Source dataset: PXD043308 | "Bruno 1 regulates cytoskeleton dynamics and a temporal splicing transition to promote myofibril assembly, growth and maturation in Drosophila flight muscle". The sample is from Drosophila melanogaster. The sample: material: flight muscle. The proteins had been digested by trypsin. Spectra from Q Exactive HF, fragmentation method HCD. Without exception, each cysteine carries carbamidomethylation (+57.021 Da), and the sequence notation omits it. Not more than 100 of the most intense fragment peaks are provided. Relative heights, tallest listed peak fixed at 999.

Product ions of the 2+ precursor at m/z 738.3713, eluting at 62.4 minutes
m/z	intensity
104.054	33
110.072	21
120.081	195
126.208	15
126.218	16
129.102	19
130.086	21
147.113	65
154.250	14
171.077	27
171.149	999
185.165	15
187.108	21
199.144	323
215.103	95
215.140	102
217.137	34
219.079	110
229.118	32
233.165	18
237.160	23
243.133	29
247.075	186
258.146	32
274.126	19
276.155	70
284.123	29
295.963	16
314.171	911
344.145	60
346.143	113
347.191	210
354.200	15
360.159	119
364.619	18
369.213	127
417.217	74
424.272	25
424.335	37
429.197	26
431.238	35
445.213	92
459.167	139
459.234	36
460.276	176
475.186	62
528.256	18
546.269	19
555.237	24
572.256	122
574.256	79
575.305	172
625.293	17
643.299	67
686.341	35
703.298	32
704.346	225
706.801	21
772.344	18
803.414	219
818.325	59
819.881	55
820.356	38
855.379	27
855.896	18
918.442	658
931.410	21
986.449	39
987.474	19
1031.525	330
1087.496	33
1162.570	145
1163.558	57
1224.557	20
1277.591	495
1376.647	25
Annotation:
* 147.113 = y(1)
* 276.155 = y(2)
* 347.191 = y(3)
* 460.276 = y(4)
* 575.305 = y(5)
* 704.346 = y(6)
* 803.414 = y(7)
* 918.442 = y(8)
* 1031.525 = y(9)
* 1162.570 = y(10)
* 1277.591 = y(11)
* 199.144 = b(2)
* 314.171 = b(3)
* 445.213 = b(4)
* 129.102 = y(1)-18
* 130.086 = y(1)-17
* 258.146 = y(2)-18
* 686.341 = y(6)-18
* 171.149 = a(2)
* 417.217 = a(4)
* 187.108 = int. VD-28
* 215.103 = int. VD
* 219.079 = int. DM-28
* 229.118 = int. ID
* 247.075 = int. DM
* 344.145 = int. DVE
* 346.143 = int. VDM
* 360.159 = int. DMI
* 429.197 = int. EDIA
* 475.186 = int. DMID
* 104.054 = immonium M
Proposed peptides: {"VVDMIDVEDIAEK": "very strong"}
Modified residues: none | Theoretical neutral mass: 1474.7225 Da | Precursor mass error: +3.7 ppm | Matched intensity: 77% | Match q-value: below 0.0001 | Protein match: CDGSH iron-sulfur domain protein (Cisd, Q9VAM6) | Position in protein: 84-96 | Taxon: Drosophila melanogaster | Residues the ladder does not order: none